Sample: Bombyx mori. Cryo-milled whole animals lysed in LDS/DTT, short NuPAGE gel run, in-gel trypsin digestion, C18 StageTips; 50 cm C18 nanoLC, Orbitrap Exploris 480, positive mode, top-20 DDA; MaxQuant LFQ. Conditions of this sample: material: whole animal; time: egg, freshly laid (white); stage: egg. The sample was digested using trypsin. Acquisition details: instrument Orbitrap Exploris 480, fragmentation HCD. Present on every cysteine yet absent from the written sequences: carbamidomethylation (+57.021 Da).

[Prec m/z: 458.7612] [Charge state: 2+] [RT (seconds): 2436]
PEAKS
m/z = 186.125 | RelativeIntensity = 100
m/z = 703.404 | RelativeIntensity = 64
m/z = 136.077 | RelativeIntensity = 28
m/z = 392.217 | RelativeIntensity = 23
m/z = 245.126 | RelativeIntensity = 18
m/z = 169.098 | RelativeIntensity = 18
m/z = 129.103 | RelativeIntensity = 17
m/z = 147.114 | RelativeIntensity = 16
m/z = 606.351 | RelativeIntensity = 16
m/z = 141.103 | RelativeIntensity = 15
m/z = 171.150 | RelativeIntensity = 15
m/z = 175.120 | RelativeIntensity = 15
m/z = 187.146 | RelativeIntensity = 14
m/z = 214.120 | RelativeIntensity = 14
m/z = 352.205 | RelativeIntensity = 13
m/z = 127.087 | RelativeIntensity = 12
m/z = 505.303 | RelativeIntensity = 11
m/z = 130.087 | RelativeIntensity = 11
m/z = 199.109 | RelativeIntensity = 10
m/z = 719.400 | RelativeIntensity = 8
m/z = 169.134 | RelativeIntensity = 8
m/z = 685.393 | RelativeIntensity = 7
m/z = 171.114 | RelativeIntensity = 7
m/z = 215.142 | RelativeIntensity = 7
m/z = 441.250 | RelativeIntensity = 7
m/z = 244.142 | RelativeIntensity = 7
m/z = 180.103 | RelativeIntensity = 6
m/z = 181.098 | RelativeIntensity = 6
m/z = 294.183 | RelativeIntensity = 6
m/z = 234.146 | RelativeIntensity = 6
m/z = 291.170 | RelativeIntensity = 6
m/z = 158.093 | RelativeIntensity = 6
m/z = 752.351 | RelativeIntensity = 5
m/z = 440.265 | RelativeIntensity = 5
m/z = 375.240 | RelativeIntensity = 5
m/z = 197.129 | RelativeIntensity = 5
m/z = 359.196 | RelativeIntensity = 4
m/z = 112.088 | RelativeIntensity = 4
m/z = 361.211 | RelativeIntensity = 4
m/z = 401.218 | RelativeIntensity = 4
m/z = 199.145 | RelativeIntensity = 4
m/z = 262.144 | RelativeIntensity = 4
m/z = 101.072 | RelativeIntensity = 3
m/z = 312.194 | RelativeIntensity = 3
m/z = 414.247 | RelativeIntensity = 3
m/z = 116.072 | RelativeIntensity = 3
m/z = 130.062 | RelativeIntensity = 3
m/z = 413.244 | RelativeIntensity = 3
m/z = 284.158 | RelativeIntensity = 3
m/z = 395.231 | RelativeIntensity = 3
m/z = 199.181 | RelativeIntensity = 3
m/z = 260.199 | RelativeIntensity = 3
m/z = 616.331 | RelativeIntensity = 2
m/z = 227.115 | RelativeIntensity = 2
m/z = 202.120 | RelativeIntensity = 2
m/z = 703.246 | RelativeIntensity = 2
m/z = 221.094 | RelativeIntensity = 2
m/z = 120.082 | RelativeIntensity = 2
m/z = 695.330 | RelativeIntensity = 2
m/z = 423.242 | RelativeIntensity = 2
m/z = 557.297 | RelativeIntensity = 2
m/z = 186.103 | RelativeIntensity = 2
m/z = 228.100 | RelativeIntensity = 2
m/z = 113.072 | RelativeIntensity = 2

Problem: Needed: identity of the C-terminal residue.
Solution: It is lysine (K).

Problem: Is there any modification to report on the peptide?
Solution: None to report.

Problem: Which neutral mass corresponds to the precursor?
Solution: 915.508 Da = 2 × (m/z − 1.00728).

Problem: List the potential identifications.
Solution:
- NVPTITGSK (prob. 99%)

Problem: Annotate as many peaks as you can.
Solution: 129.103 -> y1-H2O; 130.087 -> y1-NH3; 147.114 -> y1; 169.134 -> internal VP-CO; 171.114 -> internal PT-CO; 181.098 -> internal PT-H2O; 186.125 -> a2; 187.146 -> internal TI-CO; 197.129 -> internal VP; 199.109 -> internal PT; 214.120 -> b2; 215.142 -> internal TI; 234.146 -> y2; 291.170 -> y3; 294.183 -> internal PTI-H2O; 312.194 -> internal PTI; 352.205 -> y7^2; 359.196 -> internal ITGS; 392.217 -> y4; 413.244 -> internal PTIT; 505.303 -> y5; 557.297 -> internal PTITGS; 606.351 -> y6; 685.393 -> y7-H2O; 703.404 -> y7

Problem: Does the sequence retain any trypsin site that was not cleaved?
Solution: No, none.